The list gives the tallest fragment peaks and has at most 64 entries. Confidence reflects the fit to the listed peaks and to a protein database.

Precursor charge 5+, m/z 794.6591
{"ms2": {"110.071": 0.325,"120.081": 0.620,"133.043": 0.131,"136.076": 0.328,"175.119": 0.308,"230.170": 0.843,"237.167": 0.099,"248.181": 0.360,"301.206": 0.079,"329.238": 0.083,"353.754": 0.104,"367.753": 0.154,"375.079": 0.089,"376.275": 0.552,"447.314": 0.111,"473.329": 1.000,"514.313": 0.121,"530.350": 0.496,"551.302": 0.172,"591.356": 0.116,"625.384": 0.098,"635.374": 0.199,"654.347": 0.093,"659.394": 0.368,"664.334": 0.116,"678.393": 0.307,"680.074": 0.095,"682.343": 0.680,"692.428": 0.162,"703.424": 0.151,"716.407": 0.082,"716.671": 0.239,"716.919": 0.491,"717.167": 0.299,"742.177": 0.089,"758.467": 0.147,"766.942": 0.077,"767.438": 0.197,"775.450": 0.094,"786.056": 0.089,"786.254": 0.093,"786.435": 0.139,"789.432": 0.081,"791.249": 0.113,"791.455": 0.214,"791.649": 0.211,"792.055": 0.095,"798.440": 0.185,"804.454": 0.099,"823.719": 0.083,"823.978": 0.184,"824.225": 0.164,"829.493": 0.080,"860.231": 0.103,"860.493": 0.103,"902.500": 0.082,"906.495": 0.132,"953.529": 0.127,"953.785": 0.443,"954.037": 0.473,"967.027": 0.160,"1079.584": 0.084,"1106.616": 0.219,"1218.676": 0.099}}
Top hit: (+229.16)-FK(+229.16)PTLSQQQK(+229.16)YPEK(+229.16)QDTVIDGSFIVR (tentative) / (+229.16)-FK(+229.16)PTLSQQQK(+229.16)YPEK(+229.16)QDTVLDGSFIVR (tentative)
Mass alone cannot separate the I and L versions.
Matched peaks for the leading candidate: 120.081 = F immonium, 136.076 = Y immonium, 175.119 = y(1), 230.170 = intact tag, 367.753 = b(2)(2+), 625.384 = b(10)(3+), 678.393 = y(6), 791.249 = precursor-NH3(5+), 791.455 = precursor-NH3(5+) iso1, 791.649 = precursor-NH3(5+) iso2, 906.495 = y(8), 967.027 = y(15)(2+), 1106.616 = y(10), 1218.676 = y(17)-NH3(2+)

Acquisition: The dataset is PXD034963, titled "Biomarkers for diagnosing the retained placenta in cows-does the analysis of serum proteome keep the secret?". Derived from Bos taurus. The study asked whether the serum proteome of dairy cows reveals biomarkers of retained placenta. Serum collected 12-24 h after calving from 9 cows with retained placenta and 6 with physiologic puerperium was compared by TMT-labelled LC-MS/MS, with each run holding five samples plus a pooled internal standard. Enzymatic digestion was performed using trypsin. Spectrometer: Q Exactive.